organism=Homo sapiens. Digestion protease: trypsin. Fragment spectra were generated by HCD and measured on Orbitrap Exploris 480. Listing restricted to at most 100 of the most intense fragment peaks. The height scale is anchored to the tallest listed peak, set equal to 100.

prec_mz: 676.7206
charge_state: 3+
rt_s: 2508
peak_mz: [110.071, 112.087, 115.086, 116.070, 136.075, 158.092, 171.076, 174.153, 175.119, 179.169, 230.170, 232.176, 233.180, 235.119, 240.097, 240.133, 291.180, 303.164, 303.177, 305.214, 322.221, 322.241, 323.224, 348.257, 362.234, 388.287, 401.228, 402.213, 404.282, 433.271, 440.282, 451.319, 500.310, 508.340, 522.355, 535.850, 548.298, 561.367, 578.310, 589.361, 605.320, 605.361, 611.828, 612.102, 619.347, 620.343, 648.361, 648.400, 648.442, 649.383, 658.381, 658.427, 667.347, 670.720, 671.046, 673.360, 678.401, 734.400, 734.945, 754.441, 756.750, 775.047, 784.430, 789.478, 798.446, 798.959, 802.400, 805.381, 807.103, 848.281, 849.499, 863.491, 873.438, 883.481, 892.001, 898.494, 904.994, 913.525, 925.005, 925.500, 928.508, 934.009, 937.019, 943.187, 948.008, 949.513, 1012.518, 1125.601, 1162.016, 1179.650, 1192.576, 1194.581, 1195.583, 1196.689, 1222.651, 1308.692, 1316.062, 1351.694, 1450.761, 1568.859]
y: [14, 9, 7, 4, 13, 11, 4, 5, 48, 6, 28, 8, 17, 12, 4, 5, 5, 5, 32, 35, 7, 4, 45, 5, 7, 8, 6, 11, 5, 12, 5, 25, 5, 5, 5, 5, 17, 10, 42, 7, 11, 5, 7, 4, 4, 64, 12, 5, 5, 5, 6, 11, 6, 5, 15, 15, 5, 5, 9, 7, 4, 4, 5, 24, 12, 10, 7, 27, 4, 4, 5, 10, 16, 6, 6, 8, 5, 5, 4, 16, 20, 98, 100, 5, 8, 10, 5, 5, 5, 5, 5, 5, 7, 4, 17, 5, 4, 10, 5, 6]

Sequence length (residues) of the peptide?
15 residues in total.

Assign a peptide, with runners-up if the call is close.
QK[TMTpro]VEPLRAELQEGAR
Match confidence: high

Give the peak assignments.
112.087 (immonium R-NH3); 158.092 (y1-NH3); 175.119 (y1); 303.177 (y3); 305.214 (whole tag); 500.310 (b6²⁺); 561.367 (b2); 605.361 (b8-NH3²⁺); 611.828 (y11-NH3²⁺); 620.343 (y11²⁺); 670.720 (parent-H2O³⁺); 671.046 (parent-NH3³⁺); 673.360 (y6); 678.401 (b9²⁺); 734.400 (y13²⁺); 734.945 (b10²⁺); 789.478 (b4); 802.400 (y7); 863.491 (b12²⁺); 873.438 (y8); 883.481 (b13-NH3²⁺); 892.001 (b13²⁺); 1012.518 (y9-NH3); 1125.601 (y10-NH3); 1222.651 (y11-NH3); 1351.694 (y12-NH3); 1450.761 (y13-NH3)

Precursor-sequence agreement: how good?
Computed m/z 676.7222, giving -2.4 ppm error.

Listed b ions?
b2, b4, b6, b9, b10, b12 and b13.